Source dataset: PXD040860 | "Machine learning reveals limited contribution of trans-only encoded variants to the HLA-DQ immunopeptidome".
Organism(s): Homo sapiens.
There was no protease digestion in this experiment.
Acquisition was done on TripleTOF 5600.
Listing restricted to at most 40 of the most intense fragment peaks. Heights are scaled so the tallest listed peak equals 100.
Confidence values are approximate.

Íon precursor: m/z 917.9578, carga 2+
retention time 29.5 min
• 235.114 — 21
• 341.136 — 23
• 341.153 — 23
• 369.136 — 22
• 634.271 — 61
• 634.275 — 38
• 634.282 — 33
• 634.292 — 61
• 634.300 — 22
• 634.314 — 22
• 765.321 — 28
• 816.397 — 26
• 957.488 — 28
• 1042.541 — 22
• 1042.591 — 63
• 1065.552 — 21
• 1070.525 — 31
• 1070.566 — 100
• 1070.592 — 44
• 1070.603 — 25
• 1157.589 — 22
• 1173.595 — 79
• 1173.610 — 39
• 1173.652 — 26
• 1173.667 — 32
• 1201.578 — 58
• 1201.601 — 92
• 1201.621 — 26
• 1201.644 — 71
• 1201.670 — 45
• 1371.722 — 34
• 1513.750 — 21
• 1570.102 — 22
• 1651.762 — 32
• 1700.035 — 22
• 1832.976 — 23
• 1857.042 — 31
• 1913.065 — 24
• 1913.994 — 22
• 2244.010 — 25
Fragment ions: 634.28 [y5], 765.32 [y6 +M], 1201.62 [b11], 341.15 [b3-H2O]
Best hit: SDRTPVSTIIMPNEFQ
Confidence: low
Observed mass: 1833.901 Da